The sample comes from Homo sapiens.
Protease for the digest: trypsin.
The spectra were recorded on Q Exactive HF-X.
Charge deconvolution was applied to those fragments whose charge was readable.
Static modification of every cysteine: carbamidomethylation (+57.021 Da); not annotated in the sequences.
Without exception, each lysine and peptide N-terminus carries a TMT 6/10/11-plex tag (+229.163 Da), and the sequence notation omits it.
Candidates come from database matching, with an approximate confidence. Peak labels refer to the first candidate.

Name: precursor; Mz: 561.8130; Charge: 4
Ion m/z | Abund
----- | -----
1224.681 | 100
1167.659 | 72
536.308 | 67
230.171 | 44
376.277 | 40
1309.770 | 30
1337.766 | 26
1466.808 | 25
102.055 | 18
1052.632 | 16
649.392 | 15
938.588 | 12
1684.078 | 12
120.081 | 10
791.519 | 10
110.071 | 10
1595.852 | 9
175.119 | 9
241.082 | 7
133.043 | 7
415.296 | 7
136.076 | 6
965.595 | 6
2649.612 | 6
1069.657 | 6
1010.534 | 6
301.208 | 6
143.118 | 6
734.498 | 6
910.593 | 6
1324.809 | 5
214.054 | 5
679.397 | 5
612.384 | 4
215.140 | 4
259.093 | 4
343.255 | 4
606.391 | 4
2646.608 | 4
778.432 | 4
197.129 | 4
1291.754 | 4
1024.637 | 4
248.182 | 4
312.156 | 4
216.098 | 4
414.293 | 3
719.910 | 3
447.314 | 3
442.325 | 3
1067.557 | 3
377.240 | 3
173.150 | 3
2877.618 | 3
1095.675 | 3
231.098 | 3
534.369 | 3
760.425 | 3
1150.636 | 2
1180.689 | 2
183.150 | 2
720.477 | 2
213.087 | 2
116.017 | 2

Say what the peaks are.
mz,ion
376.28,y1
536.31,y2
649.39,y3
778.43,y4
377.24,b1
734.50,b2
791.52,b3
938.59,b4
1052.63,b5
1167.66,b6
1224.68,b7
1337.77,b8
1466.81,b9
1595.85,b10
760.43,y4-H2O
1150.64,b6-NH3
910.59,a4
1024.64,a5
1309.77,a8
231.10,int(EE-CO)
241.08,int(EE-H2O)
259.09,int(EE)
102.06,immonium E
120.08,immonium F
133.04,immonium C(cam)
230.17,cleaved tag

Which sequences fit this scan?
1. FKGFNDGLEELCK (prob. 99%)

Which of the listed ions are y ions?
y1, y2, y3 and y4.

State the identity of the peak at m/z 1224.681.
The peak at m/z 1224.681 comes from b7, that is, the first 7 residues (FKGFNDG), charge 1+.